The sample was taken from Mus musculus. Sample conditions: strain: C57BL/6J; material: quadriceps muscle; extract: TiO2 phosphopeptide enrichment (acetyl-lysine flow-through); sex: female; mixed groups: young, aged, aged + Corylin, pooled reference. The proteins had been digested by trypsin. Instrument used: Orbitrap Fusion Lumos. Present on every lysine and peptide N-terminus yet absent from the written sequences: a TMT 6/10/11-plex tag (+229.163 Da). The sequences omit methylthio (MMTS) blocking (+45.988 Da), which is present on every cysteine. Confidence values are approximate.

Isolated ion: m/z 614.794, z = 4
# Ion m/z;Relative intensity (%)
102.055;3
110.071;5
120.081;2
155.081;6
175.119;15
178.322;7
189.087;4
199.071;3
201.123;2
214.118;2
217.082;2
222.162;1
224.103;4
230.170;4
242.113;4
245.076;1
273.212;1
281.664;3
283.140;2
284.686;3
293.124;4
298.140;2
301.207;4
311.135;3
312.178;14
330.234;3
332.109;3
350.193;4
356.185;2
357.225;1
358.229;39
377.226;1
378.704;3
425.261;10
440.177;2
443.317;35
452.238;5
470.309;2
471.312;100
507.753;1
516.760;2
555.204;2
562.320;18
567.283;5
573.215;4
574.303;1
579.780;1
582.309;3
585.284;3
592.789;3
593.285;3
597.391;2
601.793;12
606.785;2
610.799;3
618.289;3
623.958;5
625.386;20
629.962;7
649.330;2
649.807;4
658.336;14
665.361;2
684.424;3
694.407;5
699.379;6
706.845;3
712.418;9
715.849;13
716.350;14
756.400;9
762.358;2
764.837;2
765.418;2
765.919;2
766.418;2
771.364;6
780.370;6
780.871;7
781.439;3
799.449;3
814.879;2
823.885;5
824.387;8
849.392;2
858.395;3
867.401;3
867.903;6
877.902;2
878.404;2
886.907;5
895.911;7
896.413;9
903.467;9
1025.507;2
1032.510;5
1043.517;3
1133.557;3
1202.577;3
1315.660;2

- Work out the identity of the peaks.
  - imm E, 102.06
- imm H, 110.07
- imm F, 120.08
- internal PG, 155.08
- y1, 175.12
- internal SE-CO, 189.09
- internal SE-H2O, 199.07
- internal SE, 217.08
- internal PGS-H2O, 224.10
- tag ion, 230.17
- internal PGS, 242.11
- internal ED, 245.08
- a1, 273.21
- y4++, 281.66
- b1, 301.21
- y2, 312.18
- a2, 330.23
- internal SED, 332.11
- y5++, 350.19
- b2, 358.23
- y6++, 378.70
- y3, 425.26
- a3, 443.32
- y7++, 452.24
- b3, 471.31
- y8-H2O++, 507.75
- y8++, 516.76
- y4, 562.32
- y9++, 567.28
- internal PGSSED, 573.22
- a5, 597.39
- y10-H3PO4++, 601.79
- b5, 625.39
- y11-H3PO4++, 658.34
- a6, 684.42
- b6-H2O, 694.41
- y5, 699.38
- b6, 712.42
- y12-H3PO4++, 715.85
- y12-H3PO4++ 13C, 716.35
- y6, 756.40
- y12++, 764.84
- y13-H3PO4++, 780.37
- y13-H3PO4++ 13C, 780.87
- b7-H2O, 781.44
- b7, 799.45
- y14-H3PO4++, 823.89
- y14-H3PO4++ 13C, 824.39
- y15-H3PO4++, 867.40
- y15-H3PO4++ 13C, 867.90
- y16-H3PO4++, 895.91
- y16-H3PO4++ 13C, 896.41
- y7, 903.47
- b9-H2O, 1025.51
- y8, 1032.51
- b9, 1043.52
- y9, 1133.56
- y10-H3PO4, 1202.58
- y11-H3PO4, 1315.66

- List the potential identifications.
  AGIPGSSEDLS(ph)TEFGHHIHR, 0.99

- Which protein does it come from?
  Histidine-rich calcium-binding protein (Hrc, Q9WVE4), residues 44 to 63.